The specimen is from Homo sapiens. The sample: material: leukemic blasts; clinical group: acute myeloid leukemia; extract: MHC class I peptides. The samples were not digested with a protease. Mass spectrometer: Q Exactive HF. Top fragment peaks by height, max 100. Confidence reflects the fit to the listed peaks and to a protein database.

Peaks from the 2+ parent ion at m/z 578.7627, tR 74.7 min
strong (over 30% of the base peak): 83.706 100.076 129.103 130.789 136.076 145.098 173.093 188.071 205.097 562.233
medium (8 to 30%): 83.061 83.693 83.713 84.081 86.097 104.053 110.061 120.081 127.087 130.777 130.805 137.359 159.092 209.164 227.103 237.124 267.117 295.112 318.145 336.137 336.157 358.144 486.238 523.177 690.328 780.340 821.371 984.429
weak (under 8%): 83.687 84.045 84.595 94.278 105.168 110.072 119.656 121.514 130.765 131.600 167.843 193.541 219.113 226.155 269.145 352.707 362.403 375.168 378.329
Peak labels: {"imm E-H2O": 84.045, "imm K-NH3": 84.081, "imm M": 104.053, "imm Y": 136.076, "a2": 145.098, "imm W": 159.092, "b2": 173.093, "y1": 205.097, "b3-H2O": 318.145, "y2": 336.137, "b3": 336.157, "int PEM": 358.144, "int MKPE": 486.238, "y4": 562.233, "y5": 690.328, "y7": 984.429}
Hits: {"ATYMKPEMW": 0.99}
Modifications: none
Molecular formula: C53H77N11O14S2
Theoretical neutral mass: 1155.5093 Da
Precursor mass error: +1.3 ppm
Share of listed intensity explained: 42%
Backbone bonds with an ion: 6 of 8
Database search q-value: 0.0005
Order not fixed by the main ion series: A1-T2, P6-E7